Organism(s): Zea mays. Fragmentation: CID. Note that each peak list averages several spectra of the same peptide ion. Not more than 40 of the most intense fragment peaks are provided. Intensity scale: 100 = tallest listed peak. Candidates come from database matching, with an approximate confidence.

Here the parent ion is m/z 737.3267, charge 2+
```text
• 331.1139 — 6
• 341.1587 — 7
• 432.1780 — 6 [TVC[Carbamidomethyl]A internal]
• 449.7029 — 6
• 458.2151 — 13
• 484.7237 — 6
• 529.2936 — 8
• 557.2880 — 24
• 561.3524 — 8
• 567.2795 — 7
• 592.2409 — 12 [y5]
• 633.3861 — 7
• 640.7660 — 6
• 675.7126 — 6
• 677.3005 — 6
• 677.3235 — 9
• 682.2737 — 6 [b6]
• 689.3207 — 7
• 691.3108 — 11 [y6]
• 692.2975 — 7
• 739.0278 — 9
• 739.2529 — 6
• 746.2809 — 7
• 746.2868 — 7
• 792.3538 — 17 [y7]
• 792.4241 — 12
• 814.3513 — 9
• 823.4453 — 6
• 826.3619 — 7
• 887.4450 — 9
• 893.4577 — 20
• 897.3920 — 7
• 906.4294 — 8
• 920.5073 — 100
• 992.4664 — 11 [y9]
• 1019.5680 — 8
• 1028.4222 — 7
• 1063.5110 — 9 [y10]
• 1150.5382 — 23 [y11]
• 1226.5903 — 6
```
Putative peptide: YC[Carbamidomethyl]SASLTVC[Carbamidomethyl]AGER
ID confidence: 0.99
Mods: carbamidomethylation on C2 and carbamidomethylation on C9; Molecular formula: C59H96N18O22S2; Calculated monoisotopic mass: 1472.6388 Da; Residues the ladder does not order: Y1-C2, S5-L6, C9-R13